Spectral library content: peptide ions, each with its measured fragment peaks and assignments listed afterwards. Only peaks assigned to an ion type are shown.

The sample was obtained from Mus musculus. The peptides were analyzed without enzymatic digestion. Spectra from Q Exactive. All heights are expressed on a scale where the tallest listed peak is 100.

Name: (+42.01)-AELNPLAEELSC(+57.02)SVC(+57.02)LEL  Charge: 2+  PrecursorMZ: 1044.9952
mz[102.054]=20 [imm. E]
mz[114.055]=26 [b1]
mz[132.102]=7 [y1]
mz[133.043]=10 [imm. C(cam)]
mz[211.145]=6 [int(PL)]
mz[228.134]=17 [int(LN)]
mz[243.097]=100 [b2]
mz[243.134]=78 [y2-H2O]
mz[246.127]=24 [int(C(+57.02)L-CO)]
mz[260.106]=5 [int(VC(+57.02))]
mz[261.144]=11 [y2]
mz[274.122]=34 [int(C(+57.02)L)]
mz[282.182]=9 [int(PLA)]
mz[328.187]=32 [a3]
mz[339.166]=14 [int(ELN-H2O)]
mz[347.139]=6 [int(C(+57.02)SV)]
mz[356.181]=82 [b3]
mz[357.177]=12 [int(ELN)]
mz[374.229]=4 [y3]
mz[403.165]=44 [int(C(+57.02)LE)]
mz[411.223]=26 [int(PLAE)]
mz[470.224]=46 [b4]
mz[534.259]=18 [y4]
mz[540.267]=35 [int(PLAEE)]
mz[567.277]=24 [b5]
mz[653.351]=16 [int(PLAEEL)]
mz[663.332]=10 [b6-NH3]
mz[680.361]=23 [b6]
mz[734.370]=5 [b7-NH3]
mz[751.399]=31 [b7]
mz[880.442]=17 [b8]
mz[992.463]=5 [b9-NH3]
mz[1009.489]=19 [b9]
mz[1122.562]=11 [b10]
Assignment confidence: confident, 99%

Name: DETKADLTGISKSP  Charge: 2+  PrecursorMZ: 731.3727
mz[102.056]=4 [imm. E]
mz[185.092]=4 [y2-H2O]
mz[203.102]=10 [y2]
mz[217.081]=3 [a2]
mz[245.076]=4 [b2]
mz[331.199]=2 [y3]
mz[418.230]=2 [y4]
mz[545.255]=2 [b5]
mz[609.343]=3 [y12^2]
mz[621.322]=2 [b12-H2O^2]
mz[630.336]=2 [b12^2]
mz[660.277]=2 [b6]
mz[722.864]=2 [precursor-NH3^2]
mz[773.367]=3 [b7]
mz[931.442]=3 [b9]
mz[988.519]=2 [y10]
mz[1026.502]=2 [b10-H2O]
mz[1044.521]=8 [b10]
mz[1113.532]=2 [b11-H2O]
mz[1131.542]=3 [b11]
mz[1259.640]=4 [b12]
mz[1328.666]=12 [b13-H2O]
mz[1346.664]=35 [b13]
mz[1461.744]=100 [precursor]
Assignment confidence: confident, 99%

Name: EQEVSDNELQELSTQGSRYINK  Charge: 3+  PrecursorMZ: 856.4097
mz[102.055]=5 [a1]
mz[129.102]=9 [y1-H2O]
mz[136.076]=15 [imm. Y]
mz[201.123]=4 [int(LS)]
mz[240.097]=30 [b2-H2O]
mz[241.081]=4 [b2-NH3]
mz[258.109]=6 [b2]
mz[261.155]=5 [y2]
mz[369.139]=25 [b3-H2O]
mz[387.149]=6 [b3]
mz[468.208]=3 [b4-H2O]
mz[837.451]=4 [y7]
mz[1032.508]=3 [y18-H2O^2]
mz[1041.506]=3 [y18^2]
mz[1066.557]=2 [y9]
mz[1153.598]=8 [y10]
mz[1266.681]=6 [y11]
mz[1395.717]=2 [y12]
mz[1505.743]=2 [y13-H2O]
mz[1523.768]=11 [y13]
mz[1636.870]=11 [y14]
mz[1879.950]=15 [y16]
mz[1977.953]=3 [y17-NH3]
mz[1994.970]=20 [y17]
mz[2064.987]=10 [y18-NH3]
mz[2082.004]=100 [y18]
mz[2181.076]=28 [y19]
mz[2292.096]=9 [y20-H2O]
Assignment confidence: confident, 99%

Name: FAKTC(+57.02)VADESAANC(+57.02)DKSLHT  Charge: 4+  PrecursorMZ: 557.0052
mz[102.055]=31 [y1-H2O]
mz[110.072]=64 [imm. H]
mz[120.081]=100 [imm. F]
mz[133.043]=7 [imm. C(cam)]
mz[159.076]=13 [int(SA)]
mz[187.071]=11 [int(AD)]
mz[191.118]=16 [a2]
mz[199.071]=7 [int(ES-H2O)]
mz[200.140]=7 [int(AK)]
mz[201.123]=10 [int(SL)]
mz[217.081]=15 [int(ES)]
mz[219.113]=12 [b2]
mz[239.114]=9 [y2-H2O]
mz[245.076]=15 [int(DE)]
mz[257.124]=20 [y2]
mz[262.086]=6 [int(TC(+57.02))]
mz[457.240]=7 [y4]
mz[585.325]=8 [y5]
mz[608.289]=77 [b5]
mz[679.359]=59 [a6]
mz[707.349]=36 [b6]
mz[759.827]=10 [y14^2]
mz[860.390]=12 [y7]
mz[893.409]=7 [b8]
mz[974.433]=22 [y8]
mz[1045.466]=37 [y9]
mz[1116.508]=27 [y10]
mz[1185.527]=17 [y11-H2O]
mz[1203.539]=68 [y11]
mz[1314.567]=22 [y12-H2O]
mz[1332.595]=20 [y12]
mz[1429.604]=13 [y13-H2O]
mz[1447.604]=44 [y13]
Assignment confidence: confident, 99%